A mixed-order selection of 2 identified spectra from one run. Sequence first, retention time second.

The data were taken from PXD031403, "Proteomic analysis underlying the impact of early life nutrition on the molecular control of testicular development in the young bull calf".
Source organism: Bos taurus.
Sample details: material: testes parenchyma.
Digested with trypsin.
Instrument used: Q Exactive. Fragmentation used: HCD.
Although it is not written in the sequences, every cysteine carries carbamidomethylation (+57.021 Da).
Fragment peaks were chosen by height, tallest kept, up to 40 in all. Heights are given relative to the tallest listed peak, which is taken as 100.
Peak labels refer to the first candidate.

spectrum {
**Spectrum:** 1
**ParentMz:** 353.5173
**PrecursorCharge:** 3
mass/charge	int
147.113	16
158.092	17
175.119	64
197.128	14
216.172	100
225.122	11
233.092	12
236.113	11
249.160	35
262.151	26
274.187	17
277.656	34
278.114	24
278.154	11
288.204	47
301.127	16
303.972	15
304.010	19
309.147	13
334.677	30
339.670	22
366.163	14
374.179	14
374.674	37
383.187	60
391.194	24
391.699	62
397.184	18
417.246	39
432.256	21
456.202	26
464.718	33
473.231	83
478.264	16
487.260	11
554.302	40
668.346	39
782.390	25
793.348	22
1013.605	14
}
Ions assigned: y1 = 175.119; y2 = 288.204; y3 = 417.246; y4 = 554.302; y4(2+) = 277.656; y5 = 668.346; y5(2+) = 334.677; y6 = 782.390; y6(2+) = 391.699; y7(2+) = 473.231; b3 = 391.194; y1-NH3 = 158.092; y6-NH3(2+) = 383.187; y7-NH3(2+) = 464.718; a2 = 249.160; int(YN) = 278.114
Proposed peptide: LYNNHEIR
Certainty: firm
Elution time: 21.1 minutes

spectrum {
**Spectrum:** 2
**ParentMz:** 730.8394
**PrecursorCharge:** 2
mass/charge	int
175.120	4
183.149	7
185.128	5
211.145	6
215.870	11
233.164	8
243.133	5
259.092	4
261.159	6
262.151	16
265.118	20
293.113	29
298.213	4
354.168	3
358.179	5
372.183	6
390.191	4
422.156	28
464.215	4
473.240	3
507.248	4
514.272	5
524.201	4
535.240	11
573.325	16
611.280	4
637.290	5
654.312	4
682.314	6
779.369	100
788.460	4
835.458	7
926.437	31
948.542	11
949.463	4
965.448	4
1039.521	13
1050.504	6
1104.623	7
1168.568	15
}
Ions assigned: y1 = 175.120; y2 = 262.151; y4 = 464.215; y5 = 611.280; y7(2+) = 390.191; y8 = 926.437; y9 = 1039.521; y10 = 1168.568; b2 = 293.113; b3 = 422.156; b4 = 535.240; b5 = 682.314; b6 = 779.369; a2 = 265.118; a4 = 507.248; a5 = 654.312; int(LF-CO) = 233.164; int(EL) = 243.133; int(EE) = 259.092; int(LF) = 261.159
Proposed peptide: YEELFPAFSDSR
Certainty: firm
Elution time: 83.9 minutes